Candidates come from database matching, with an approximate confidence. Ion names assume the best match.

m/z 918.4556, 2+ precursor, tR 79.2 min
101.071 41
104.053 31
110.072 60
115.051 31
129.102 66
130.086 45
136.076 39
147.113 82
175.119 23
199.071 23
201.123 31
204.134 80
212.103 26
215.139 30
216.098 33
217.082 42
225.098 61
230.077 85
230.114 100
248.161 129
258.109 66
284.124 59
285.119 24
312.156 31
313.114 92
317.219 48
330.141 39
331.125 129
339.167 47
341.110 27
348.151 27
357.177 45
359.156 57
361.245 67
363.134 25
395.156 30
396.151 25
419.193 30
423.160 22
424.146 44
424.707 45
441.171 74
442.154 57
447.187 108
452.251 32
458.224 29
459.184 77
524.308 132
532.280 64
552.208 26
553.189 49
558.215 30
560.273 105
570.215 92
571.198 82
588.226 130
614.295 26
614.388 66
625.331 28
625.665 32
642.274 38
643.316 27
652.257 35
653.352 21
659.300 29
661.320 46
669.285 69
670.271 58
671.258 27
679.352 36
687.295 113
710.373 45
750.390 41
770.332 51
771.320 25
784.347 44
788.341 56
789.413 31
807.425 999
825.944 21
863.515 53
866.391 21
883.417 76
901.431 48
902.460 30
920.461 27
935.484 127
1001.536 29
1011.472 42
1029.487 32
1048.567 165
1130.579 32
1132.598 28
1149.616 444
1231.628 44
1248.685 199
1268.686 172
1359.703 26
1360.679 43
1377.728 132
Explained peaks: 147.11: y1 +K, 248.16: y2 +T, 361.25: y3 +I, 524.31: y4 +Y, 653.35: y5 +E, 710.37: y6 +G, 807.43: y7 +P, 935.48: y8 +Q, 1048.57: y9 +L, 1149.62: y10 +T, 1248.69: y11 +V, 1377.73: y12 +E, 115.05: b2 +GG, 230.08: b3 +N(deam), 331.13: b4 +T, 459.18: b5 +Q, 588.23: b6 +E, 687.30: b7 +V, 788.34: b8 +T, 901.43: b9 +L, 1029.49: b10 +Q, 129.10: y1-H2O, 130.09: y1-NH3, 789.41: y7-H2O, 1132.60: y10-NH3, 313.11: b4-H2O, 441.17: b5-H2O, 442.15: b5-NH3, 570.22: b6-H2O, 571.20: b6-NH3, 669.29: b7-H2O, 670.27: b7-NH3, 770.33: b8-H2O, 771.32: b8-NH3, 883.42: b9-H2O, 1011.47: b10-H2O, 659.30: a7, 199.07: int N(deam)T-H2O, 201.12: int VT, 212.10: int TQ-H2O, 215.14: int TL, 217.08: int N(deam)T, 230.11: int TQ, 258.11: int QE, 284.12: int PGE, 339.17: int QEV-H2O, 357.18: int QEV, 359.16: int TQE, 447.19: int PGEY, 458.22: int TQEV, 560.27: int PGEYI, 661.32: int PGEYIT, 101.07: Q immonium, 136.08: Y immonium
Top candidate: GGN(deam)TQEVTLQPGEYITK (0.99)
Elemental formula: C79H126N20O30 | Calculated monoisotopic mass: 1834.8949 Da | Mass error: +1.0 ppm | Matched intensity: 74% | Protein: Pancreatic adenocarcinoma up-regulated factor (ZG16B, Q96DA0) | Protein's organism: Homo sapiens | Measured neutral mass: 1834.897 Da | Order not fixed by the main ion series: none

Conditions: The sample derives from Homo sapiens. Experimental condition: material: saliva; clinical group: healthy; fraction: 2. Fragmented by HCD.